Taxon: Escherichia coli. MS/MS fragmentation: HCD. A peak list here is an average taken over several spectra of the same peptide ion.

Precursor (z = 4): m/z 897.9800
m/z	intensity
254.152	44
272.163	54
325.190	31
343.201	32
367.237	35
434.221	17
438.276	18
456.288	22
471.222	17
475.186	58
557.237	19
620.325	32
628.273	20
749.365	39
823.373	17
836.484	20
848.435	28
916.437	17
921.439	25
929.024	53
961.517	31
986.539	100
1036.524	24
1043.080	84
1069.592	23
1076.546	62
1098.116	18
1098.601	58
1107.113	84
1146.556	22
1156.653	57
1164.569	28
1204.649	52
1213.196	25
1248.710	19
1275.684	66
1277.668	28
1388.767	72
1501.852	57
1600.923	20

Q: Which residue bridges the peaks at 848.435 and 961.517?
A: The match is leucine or isoleucine (L/I): gap 113.082, residue mass 113.084.

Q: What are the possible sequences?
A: AISIAPDFDYALVQIDGQAVILAKDLVESVMQR (confidence 99%)

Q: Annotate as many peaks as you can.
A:
986.539  y18++
1043.080  y19++
1107.113  y20++
1388.767  y12
1275.684  y11
1076.546  y9
1098.601  y20-NH3++
475.186  int(PDFD)
1501.852  y13
1156.653  y21++
272.163  b3
929.024  y17++
1204.649  y10
254.152  b3-H2O
749.365  y6
367.237  b4-H2O
620.325  y5
961.517  y8
848.435  y7
1164.569  b11
1213.196  y22++
1146.556  b11-H2O
456.288  b5
1600.923  y14
836.484  y15++
1248.710  y23++
438.276  b5-H2O
1098.116  y20-H2O++
434.221  y3

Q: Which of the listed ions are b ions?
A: b3, b5 and b11.

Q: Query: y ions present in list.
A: y3, y5, y6, y7, y8, y9, y10, y11, y12, y13, y14, y15, y17, y18, y19, y20, y21, y22 and y23.

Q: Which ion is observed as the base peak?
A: The signal at m/z 986.539 is annotated y18++: the last 18 residues (DGQAVILAKDLVESVMQR), charge 2+.

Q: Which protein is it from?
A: Isoleucine--tRNA ligase (ileS, P00956), residues 252 to 284.